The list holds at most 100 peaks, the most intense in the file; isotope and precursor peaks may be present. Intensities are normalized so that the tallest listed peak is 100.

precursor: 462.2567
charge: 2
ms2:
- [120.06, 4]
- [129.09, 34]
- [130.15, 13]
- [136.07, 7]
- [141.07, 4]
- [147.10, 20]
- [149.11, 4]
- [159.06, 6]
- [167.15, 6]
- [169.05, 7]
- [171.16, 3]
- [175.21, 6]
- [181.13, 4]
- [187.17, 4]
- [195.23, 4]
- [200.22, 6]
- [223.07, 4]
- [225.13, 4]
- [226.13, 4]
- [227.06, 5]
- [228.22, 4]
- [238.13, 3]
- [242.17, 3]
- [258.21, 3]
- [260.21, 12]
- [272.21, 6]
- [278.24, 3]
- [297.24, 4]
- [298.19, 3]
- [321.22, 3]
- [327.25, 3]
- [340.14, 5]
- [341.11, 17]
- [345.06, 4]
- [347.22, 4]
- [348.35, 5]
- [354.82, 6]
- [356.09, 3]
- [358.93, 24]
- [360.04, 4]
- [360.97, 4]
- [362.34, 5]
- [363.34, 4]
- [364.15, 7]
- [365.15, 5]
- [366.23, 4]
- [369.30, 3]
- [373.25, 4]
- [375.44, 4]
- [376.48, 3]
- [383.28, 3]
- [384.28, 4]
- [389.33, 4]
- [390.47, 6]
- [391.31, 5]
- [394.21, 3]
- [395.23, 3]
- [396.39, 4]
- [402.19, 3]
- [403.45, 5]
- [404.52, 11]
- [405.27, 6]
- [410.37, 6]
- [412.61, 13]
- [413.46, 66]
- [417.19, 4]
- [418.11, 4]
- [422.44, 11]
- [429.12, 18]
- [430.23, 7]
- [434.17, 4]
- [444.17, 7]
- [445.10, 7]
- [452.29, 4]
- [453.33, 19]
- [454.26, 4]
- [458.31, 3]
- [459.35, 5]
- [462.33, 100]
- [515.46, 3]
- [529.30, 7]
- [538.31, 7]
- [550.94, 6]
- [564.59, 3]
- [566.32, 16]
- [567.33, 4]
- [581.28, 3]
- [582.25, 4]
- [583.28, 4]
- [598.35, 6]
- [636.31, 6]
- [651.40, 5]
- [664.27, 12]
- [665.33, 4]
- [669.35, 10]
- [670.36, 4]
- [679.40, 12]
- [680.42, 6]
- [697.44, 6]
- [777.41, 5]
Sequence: NLRS[Phospho]LLK
Match confidence: 85%
Modifications: phosphorylation on S4; Elemental formula: C37H71N12O13P; Share of listed intensity explained: 26%; Order not fixed by the main ion series: N1-R3
Assigned peaks: [(129.09, "y1-H2O"), (147.10, "y1"), (200.22, "a2"), (260.21, "y2"), (373.25, "y3"), (384.28, "b3"), (413.46, "precursor-H3PO4 2+"), (566.32, "b5-H3PO4"), (567.33, "b5-H3PO4 13C"), (598.35, "y5-H3PO4"), (664.27, "b5"), (665.33, "b5 13C"), (679.40, "b6-H3PO4 or y5-NH3"), (777.41, "b6")]

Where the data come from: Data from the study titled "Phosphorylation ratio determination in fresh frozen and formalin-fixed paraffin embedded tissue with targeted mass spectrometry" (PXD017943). In terms of species, the sample is from Homo sapiens. Tissue sections lysed in Rapigest (FFPE after xylene/ethanol deparaffinisation, 90°C), reduced, alkylated, trypsin digested, spiked with SIL peptides, C18 desalted and Fe-NTA enriched on AssayMAP Bravo; PRM on Orbitrap Fusion Lumos. Sample details: material: fresh frozen brain tissue; clinical group: normal brain. Measured on Orbitrap Fusion Lumos. Fragment tolerance: 0.5 m/z.